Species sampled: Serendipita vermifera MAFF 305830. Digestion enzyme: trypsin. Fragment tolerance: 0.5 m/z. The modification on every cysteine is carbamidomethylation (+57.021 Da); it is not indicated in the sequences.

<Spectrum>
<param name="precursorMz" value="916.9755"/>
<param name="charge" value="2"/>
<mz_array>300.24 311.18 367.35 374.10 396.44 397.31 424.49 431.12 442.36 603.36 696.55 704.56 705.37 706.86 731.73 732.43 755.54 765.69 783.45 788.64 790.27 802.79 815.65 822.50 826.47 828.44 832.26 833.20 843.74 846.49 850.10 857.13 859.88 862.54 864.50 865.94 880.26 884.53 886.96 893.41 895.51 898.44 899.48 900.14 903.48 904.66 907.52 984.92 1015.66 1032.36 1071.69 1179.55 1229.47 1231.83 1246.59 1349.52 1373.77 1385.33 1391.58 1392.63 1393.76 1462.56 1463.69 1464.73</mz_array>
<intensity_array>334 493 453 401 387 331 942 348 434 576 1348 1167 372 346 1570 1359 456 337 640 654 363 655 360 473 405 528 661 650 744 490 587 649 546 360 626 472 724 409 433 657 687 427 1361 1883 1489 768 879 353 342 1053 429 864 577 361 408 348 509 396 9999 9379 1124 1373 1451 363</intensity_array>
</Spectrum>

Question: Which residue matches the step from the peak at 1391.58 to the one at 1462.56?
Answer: They sit 70.98 apart, and that matches alanine (A) (residue mass 71.04).

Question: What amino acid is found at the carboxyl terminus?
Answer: Lysine, written K.

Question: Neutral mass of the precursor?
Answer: Computed: 1831.936 Da. Method: (m/z − 1.00728) × 2.

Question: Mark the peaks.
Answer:
ion	m/z
y3	374.10
y4	431.12
b5	442.36
y6	603.36
y13++	696.55
y7	704.56
y7 isotope	705.37
y14++	731.73
b8-H2O	783.45
y8	832.26
y9	903.48
y9 isotope	904.66
y10	1032.36
y11	1179.55
y13	1391.58
y13 isotope	1392.63
y14	1462.56
y14 isotope	1463.69

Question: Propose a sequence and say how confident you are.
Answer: LGSIAPDFEAQTTAGNIK
Est. probability: 0.99
Could also be: none close

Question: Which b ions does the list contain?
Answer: b5.

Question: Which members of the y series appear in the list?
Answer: y3, y4, y6, y7, y8, y9, y10, y11, y13 and y14.

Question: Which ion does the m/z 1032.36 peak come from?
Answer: At m/z 1032.36 the ion is y10, which denotes the last 10 residues (EAQTTAGNIK), charge 1+.

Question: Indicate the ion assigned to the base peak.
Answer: The signal at m/z 1391.58 is annotated y13: the last 13 residues (PDFEAQTTAGNIK), charge 1+.